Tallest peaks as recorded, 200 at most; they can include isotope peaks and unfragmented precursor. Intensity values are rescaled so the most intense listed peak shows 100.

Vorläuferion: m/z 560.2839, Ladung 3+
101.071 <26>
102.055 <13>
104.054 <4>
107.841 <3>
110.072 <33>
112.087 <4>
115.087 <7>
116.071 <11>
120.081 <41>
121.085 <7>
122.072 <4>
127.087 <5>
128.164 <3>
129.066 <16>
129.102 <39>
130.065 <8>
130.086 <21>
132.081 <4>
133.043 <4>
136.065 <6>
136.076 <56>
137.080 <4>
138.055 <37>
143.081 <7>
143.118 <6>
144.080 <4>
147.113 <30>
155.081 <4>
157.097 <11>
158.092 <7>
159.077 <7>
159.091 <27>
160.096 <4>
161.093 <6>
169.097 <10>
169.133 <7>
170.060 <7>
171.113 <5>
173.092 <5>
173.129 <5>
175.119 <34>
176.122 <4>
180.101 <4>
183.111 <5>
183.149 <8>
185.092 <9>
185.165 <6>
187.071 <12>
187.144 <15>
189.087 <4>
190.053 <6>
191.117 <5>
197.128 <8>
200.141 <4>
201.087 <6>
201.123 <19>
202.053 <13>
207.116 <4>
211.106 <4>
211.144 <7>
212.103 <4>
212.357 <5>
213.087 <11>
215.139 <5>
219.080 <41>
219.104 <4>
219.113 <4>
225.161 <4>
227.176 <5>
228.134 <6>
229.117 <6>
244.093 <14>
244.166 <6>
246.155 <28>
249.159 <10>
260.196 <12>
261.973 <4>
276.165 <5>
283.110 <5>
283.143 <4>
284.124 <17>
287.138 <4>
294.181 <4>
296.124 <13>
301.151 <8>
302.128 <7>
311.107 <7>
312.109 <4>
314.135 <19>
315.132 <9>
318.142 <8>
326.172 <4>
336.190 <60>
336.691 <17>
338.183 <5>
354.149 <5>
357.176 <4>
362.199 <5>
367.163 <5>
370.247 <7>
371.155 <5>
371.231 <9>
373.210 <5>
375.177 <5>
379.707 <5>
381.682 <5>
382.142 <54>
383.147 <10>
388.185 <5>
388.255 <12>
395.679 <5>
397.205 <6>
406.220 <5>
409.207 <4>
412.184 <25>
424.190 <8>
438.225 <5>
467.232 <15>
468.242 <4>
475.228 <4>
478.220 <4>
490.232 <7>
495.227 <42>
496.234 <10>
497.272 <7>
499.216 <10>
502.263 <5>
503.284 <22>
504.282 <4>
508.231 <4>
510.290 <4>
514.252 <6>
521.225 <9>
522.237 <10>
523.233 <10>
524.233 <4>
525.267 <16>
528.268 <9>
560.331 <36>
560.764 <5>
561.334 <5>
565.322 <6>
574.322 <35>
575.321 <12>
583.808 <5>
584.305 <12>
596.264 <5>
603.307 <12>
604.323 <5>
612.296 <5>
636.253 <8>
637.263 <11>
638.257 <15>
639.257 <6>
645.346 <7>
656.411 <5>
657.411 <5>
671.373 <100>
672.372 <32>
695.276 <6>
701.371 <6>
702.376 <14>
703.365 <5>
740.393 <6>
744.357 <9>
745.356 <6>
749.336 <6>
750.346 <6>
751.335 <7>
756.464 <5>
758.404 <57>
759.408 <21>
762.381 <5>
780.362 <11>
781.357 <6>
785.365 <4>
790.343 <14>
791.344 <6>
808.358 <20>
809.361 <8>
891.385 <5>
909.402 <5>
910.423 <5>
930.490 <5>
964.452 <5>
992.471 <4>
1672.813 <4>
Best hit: AM(ox)YLPDTLSPADQLK (confidence 99%)
Modifications: oxidation on M2; Molecular formula: C74H119N17O25S; Explained intensity: 48%; Bond coverage: 11 of 14; Source protein: Mitochondrial proton/calcium exchanger protein (Letm1, Q9Z2I0); Organism: Mus musculus; Residues whose order the peaks leave open: A1-M2, P5-T7
Labelled peaks: y6 at 671.373, y6++ at 336.190, y7 at 758.404, Imm-Y at 136.076, b3 at 382.142, b4 at 495.227, b2 at 219.080, y1-H2O at 129.102, y5 at 574.322, y6 13C at 672.372, y1 at 147.113, Imm-Q at 101.071, int. PADQ at 412.184, y4 at 503.284, y1-NH3 at 130.086, y7 13C at 759.408, b7 at 808.358, int. PDT at 314.135, y6++ 13C at 336.691, int. PAD at 284.124, int. PADQL at 525.267, a4 at 467.232, b7-H2O at 790.343, int. PDT-H2O at 296.124, y5 13C at 575.321, y2 at 260.196, y3 at 388.255, a7 at 780.362, b3 13C at 383.147, b4 13C at 496.234, y3-NH3 at 371.231, int. ADQ at 315.132, b7-CH4SO at 744.357, int. M(ox)YL at 424.190, b7 13C at 809.361, b3-CH4SO at 318.142, y3-H2O at 370.247, int. PDTLS at 514.252, y7-H2O at 740.393, b7-CH4SO 13C at 745.356, b7-H2O 13C at 791.344, y11-H2O++ at 583.808, int. SPAD at 371.155, a3 at 354.149, y7++ at 379.707, y4 13C at 504.282, b2-CH4SO at 155.081, int. LPD at 326.172, int. DQL at 357.176, Imm-M at 104.054, Imm-Y 13C at 137.080

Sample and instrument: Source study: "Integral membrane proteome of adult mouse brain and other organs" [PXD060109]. Organism(s): Mus musculus. Recorded for this sample: genotype: wild type; material: heart; extract: integral membrane fraction (carbonate-extracted); time: adult. The protein sample was treated with trypsin for digestion.